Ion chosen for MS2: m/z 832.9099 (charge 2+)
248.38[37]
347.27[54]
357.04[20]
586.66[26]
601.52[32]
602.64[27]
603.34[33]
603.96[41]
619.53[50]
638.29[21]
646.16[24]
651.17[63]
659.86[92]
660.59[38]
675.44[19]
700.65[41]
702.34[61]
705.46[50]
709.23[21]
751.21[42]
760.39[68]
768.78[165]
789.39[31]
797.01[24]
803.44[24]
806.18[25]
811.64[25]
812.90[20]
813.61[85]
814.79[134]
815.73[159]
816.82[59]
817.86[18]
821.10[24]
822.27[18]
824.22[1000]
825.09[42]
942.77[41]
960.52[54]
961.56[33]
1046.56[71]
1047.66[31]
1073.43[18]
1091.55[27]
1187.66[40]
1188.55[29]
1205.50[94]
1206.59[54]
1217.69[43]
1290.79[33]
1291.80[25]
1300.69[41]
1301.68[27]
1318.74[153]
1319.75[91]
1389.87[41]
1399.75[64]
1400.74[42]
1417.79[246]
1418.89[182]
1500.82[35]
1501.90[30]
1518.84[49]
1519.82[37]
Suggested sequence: EWFRPDEMNIVTK
Match confidence: high, 99%
Next best: n/a
PTMs: none; Formula: C75H113N19O22S; Matched intensity: 63%; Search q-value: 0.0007; Order not fixed by the main ion series: W2-R4, P5-E7, T12-K13
Matched peaks: 824.22 -> precursor-H2O 2+, 1417.79 -> b11, 1418.89 -> b11 M+1, 768.78 -> y12 2+, 1318.74 -> b10, 1205.50 -> b9, 659.86 -> b10 2+, 1319.75 -> b10 M+1, 1046.56 -> y9, 1399.75 -> b11-H2O, 347.27 -> y3, 960.52 -> b7, 1206.59 -> b9 M+1, 619.53 -> b4, 705.46 -> y6, 1300.69 -> b10-H2O, 1187.66 -> b9-H2O, 248.38 -> y2, 1500.82 -> b12-H2O, 961.56 -> b7 M+1, 1290.79 -> a10, 601.52 -> b4-H2O, 1047.66 -> y9 M+1, 1091.55 -> b8, 803.44 -> a6

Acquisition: Origin (species): Saccharomyces cerevisiae. Sample conditions: run type: fraction series; material: daughter cells; time: one synchronized cell cycle from virgin G1 cells; fraction: 4. The digest was prepared with trypsin. The mass spectrometer was LTQ Orbitrap. Expect fragment mass errors of up to 0.5 m/z.